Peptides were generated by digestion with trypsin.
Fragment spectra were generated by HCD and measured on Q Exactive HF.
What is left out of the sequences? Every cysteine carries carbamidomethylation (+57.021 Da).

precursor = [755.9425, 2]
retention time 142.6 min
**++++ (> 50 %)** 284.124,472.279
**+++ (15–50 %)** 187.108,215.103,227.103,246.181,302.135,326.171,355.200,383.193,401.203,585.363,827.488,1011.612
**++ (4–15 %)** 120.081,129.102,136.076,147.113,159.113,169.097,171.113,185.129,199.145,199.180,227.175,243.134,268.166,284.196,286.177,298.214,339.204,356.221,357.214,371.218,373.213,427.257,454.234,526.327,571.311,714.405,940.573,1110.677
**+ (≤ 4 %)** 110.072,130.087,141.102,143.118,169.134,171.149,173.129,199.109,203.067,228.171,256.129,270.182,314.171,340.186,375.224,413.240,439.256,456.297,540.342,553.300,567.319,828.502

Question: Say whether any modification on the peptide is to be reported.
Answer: No reportable modification.

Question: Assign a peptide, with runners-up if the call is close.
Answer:
1. VDSVVAILEIPEVK (confident, 99%)

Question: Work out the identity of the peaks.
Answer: y1-H2O (129.102); y1-NH3 (130.087); internal VA-CO (143.118); y1 (147.113); internal VA (171.113); internal VV-CO (171.149); internal AI (185.129); a2 (187.108); internal PE-CO (199.109); internal VV (199.145); internal IL-CO (199.180); internal DS (203.067); b2 (215.103); internal PE (227.103); internal IL (227.175); y2-H2O (228.171); internal LE (243.134); y2 (246.181); internal SVV-H2O (268.166); internal VVA (270.182); b3-H2O (284.124); internal VAI (284.196); internal SVV (286.177); internal AIL (298.214); b3 (302.135); internal PEV (326.171); internal EIP (340.186); internal ILE (356.221); y3-H2O (357.214); y3 (375.224); b4-H2O (383.193); b4 (401.203); internal AILE (427.257); internal IPEV (439.256); y4 (472.279); b6-H2O (553.300); b6 (571.311); y5 (585.363); y6 (714.405); y7 (827.488); y8 (940.573); y9 (1011.612); y10 (1110.677)

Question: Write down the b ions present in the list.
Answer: b2, b3, b4 and b6.

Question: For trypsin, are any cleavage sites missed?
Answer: No.

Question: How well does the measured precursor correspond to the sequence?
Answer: The deviation from the calculated m/z of 755.9400 is +3.3 ppm.

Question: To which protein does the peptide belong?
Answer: Eukaryotic translation initiation factor 3 subunit E (eif-3.E, O61820, Caenorhabditis elegans), residues 85 to 98.